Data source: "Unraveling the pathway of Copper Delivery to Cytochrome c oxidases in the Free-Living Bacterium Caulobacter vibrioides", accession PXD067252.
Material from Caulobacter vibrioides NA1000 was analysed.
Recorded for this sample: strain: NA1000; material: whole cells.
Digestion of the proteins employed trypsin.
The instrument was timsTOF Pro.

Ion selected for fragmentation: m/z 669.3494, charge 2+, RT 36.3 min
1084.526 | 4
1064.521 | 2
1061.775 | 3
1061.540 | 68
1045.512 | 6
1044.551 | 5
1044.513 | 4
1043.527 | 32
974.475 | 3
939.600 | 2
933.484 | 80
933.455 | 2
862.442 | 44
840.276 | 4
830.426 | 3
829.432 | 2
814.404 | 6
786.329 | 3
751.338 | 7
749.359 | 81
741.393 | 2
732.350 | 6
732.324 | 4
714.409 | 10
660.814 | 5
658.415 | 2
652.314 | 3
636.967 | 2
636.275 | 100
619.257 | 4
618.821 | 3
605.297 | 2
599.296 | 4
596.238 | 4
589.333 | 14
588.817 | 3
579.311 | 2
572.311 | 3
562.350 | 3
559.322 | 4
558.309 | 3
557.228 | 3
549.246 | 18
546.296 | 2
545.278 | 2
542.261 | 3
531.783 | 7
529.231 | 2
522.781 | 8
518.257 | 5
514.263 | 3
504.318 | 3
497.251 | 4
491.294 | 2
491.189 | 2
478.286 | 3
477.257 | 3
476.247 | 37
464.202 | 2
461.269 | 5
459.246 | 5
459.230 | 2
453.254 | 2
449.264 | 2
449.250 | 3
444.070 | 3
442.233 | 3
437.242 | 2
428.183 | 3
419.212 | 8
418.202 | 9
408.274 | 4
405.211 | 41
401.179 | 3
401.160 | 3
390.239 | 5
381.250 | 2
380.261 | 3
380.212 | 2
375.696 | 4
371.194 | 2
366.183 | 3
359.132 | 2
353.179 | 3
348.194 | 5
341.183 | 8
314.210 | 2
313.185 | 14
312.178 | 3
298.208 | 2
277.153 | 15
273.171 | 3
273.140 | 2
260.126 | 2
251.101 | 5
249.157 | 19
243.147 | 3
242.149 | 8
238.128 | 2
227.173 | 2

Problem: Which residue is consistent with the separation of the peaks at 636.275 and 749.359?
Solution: Observed 113.084, residue mass 113.084, matched to leucine or isoleucine (L/I).

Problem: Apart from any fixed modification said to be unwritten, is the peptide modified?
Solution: No modification to report.

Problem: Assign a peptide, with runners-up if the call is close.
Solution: YIQAIISMENR - 0.99

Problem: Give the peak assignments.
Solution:
227.17 int(II)
242.15 int(IQ)
249.16 a2
277.15 b2
313.19 int(IQA)
366.18 y6-H2O 2+
401.18 y3-NH3
405.21 b3
418.20 y3
459.23 b4-NH3
476.25 b4
549.25 y4
572.31 b5-NH3
579.31 y10-NH3 2+
589.33 b5
619.26 y5-NH3
636.28 y5
732.32 y6-NH3
749.36 y6
862.44 y7
933.48 y8
1043.53 y9-H2O
1044.51 y9-NH3
1061.54 y9

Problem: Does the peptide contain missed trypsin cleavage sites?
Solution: Missed cleavages: none.

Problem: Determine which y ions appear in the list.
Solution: y3, y4, y5, y6, y7, y8 and y9.